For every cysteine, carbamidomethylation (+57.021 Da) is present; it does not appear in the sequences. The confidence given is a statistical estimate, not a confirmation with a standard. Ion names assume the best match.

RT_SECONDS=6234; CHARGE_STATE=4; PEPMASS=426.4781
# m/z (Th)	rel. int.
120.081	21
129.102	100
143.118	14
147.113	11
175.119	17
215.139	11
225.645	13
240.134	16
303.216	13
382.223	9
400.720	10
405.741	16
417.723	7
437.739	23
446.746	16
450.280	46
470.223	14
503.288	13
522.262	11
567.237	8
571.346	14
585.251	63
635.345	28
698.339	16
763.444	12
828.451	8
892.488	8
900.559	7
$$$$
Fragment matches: 147.113 [y1 +K], 522.262 [y4 +EM[Oxidation]V], 635.345 [y5 +L], 763.444 [y6 +K], 382.223 [y6^2], 892.488 [y7 +E], 446.746 [y7^2], 503.288 [y8^2 +I], 470.223 [b4], 585.251 [b5 +D], 698.339 [b6 +L], 129.102 [y1-H2O], 571.346 [y5-CH4SO], 437.739 [y7-H2O^2], 567.237 [b5-H2O]
Top candidate: [Glu->pyro-Glu]-ETKEDLIEKLEM[Oxidation]VK (confidence 70%)
Neutral mass: 1701.883 Da

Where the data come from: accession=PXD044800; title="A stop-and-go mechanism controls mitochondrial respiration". The sample analysed here came from Saccharomyces cerevisiae. Digestion of the proteins employed trypsin. The data come from Orbitrap Exploris 480.